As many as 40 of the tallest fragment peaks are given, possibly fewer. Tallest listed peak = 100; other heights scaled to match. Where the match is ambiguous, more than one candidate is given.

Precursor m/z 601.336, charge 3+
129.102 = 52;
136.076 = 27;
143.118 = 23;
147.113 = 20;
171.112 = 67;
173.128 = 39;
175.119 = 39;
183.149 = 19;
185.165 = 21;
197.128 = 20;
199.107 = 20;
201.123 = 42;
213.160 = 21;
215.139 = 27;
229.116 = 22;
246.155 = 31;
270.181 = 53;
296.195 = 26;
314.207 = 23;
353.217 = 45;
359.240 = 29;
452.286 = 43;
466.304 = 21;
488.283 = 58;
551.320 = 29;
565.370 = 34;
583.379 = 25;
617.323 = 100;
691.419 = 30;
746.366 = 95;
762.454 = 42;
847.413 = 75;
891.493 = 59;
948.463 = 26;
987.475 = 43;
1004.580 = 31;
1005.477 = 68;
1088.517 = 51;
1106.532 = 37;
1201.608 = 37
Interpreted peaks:
* 175.119 = y1 +R
* 246.155 = y2 +A
* 359.240 = y3 +I
* 488.283 = y4 +E
* 617.323 = y5 +E
* 746.366 = y6 +E
* 847.413 = y7 +T
* 948.463 = y8 +T
* 1005.477 = y9 +G
* 1106.532 = y10 +T
* 171.112 = b2 +IG
* 270.181 = b3 +V
* 583.379 = b6 +LTV
* 987.475 = y9-H2O
* 1088.517 = y10-H2O
* 1201.608 = y11-H2O
* 466.304 = b5-H2O
* 565.370 = b6-H2O
* 143.118 = a2
* 173.128 = int. TV-CO
* 185.165 = int. VL-CO
* 197.128 = int. LT-H2O
* 201.123 = int. TV
* 213.160 = int. VL
* 215.139 = int. LT
* 296.195 = int. VLT-H2O
* 314.207 = int. VLT
Candidate sequences:
#1 IGVLTVLTGTTEEEIAR	99%
Modifications: none; Elemental formula: C78H136N20O28; Calculated mass: 1800.9833 Da; Intensity explained: 72%; Cleavages seen: 13 of 16; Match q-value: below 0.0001; Measured neutral mass: 1800.986 Da

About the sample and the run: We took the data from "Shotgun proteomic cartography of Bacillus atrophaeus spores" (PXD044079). Biological source: Bacillus atrophaeus ATCC 9372. The sample: strain: ATCC 9372; material: spores; extract: SDS-PAGE single band, trypsin digest. Protein cleavage by trypsin. MS/MS acquired on Q Exactive HF.